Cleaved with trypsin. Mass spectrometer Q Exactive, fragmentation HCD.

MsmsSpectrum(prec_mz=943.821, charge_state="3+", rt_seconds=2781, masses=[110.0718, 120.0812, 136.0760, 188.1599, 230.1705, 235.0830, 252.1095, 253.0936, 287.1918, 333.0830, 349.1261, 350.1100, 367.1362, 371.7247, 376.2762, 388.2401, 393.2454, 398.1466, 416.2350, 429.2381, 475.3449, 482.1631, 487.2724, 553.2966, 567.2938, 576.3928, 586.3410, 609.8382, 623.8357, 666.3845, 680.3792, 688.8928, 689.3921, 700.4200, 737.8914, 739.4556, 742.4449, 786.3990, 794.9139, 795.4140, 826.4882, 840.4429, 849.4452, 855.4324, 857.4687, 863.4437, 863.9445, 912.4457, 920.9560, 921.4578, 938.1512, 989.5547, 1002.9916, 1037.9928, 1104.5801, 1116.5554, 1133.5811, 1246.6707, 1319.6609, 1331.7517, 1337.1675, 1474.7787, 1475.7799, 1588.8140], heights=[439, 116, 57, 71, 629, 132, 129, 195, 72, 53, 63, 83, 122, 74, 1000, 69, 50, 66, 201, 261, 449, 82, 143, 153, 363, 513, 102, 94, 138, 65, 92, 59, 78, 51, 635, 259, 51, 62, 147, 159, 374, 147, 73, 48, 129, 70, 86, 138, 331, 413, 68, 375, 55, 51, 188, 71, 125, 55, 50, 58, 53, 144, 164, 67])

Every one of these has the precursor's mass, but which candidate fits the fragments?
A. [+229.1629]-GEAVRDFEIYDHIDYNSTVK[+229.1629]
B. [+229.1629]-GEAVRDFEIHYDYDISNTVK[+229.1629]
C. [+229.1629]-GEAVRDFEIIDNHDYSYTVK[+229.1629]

(C)
Matched ions (b and y): 15 for A, 15 for B and 26 for C.

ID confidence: 0.99
Assigned peaks:
376.2762 → y1
475.3449 → y2
576.3928 → y3
739.4556 → y4
826.4882 → y5
989.5547 → y6
1104.5801 → y7
287.1918 → b1
416.2350 → b2
487.2724 → b3
586.3410 → b4
742.4449 → b5
371.7247 → b5^2
857.4687 → b6
429.2381 → b6^2
1133.5811 → b8
567.2938 → b8^2
1246.6707 → b9
623.8357 → b9^2
680.3792 → b10^2
1474.7787 → b11
737.8914 → b11^2
1588.8140 → b12
794.9139 → b12^2
863.4437 → b13^2
920.9560 → b14^2
840.4429 → b6-17
1116.5554 → b8-17
786.3990 → b12-17^2
912.4457 → b14-17^2
388.2401 → a2
938.1512 → precursor-17^3
252.1095 → internal NH
253.0936 → internal HD
367.1362 → internal DNH
482.1631 → internal DNHD
110.0718 → immonium H
120.0812 → immonium F
136.0760 → immonium Y
230.1705 → whole tag
795.4140 → b12^2 isotope
863.9445 → b13^2 isotope
921.4578 → b14^2 isotope
1475.7799 → b11 isotope